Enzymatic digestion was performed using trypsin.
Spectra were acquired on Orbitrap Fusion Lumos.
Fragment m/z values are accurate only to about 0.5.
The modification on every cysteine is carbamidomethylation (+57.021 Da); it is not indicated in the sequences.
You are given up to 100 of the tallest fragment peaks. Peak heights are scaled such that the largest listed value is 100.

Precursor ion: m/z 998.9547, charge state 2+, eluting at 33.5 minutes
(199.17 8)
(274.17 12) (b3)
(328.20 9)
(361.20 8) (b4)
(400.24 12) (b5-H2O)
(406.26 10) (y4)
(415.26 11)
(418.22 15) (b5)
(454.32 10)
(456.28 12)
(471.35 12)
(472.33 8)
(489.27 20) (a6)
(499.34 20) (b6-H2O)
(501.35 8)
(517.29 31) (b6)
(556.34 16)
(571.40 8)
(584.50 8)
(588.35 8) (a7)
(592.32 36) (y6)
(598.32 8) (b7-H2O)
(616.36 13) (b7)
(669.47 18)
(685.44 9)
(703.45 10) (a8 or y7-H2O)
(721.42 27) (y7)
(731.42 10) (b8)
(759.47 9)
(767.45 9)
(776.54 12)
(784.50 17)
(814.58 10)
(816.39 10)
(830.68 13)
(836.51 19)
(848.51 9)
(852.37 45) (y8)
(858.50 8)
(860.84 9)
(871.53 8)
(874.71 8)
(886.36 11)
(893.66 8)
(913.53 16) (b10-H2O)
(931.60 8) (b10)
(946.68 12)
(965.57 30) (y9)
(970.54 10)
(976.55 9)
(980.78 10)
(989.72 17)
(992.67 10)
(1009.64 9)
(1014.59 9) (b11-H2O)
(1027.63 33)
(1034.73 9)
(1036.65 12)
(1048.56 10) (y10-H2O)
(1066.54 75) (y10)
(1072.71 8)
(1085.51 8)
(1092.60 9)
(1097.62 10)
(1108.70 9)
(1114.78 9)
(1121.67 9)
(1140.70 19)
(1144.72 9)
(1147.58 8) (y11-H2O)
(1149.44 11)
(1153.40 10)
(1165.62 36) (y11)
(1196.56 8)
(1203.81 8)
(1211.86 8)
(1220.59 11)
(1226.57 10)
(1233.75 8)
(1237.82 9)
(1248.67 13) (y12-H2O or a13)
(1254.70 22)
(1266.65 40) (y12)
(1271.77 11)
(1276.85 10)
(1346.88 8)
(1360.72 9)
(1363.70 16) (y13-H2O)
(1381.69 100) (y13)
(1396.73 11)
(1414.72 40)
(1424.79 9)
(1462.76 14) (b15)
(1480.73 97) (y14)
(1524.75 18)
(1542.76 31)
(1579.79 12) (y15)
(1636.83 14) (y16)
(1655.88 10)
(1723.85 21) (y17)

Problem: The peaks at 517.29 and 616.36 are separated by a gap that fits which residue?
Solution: With a residue mass of 99.07, valine (V) matches the gap of 99.07.

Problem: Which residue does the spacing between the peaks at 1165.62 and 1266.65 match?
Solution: Observed difference: 101.03. Matching residue: threonine (T). Residue mass: 101.05.

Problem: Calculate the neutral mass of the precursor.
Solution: Applying (m/z − 1.00728) × 2 yields 1995.895 Da.

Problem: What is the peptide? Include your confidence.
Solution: SGESGVVDTVTLMEGEDGSK (0.99)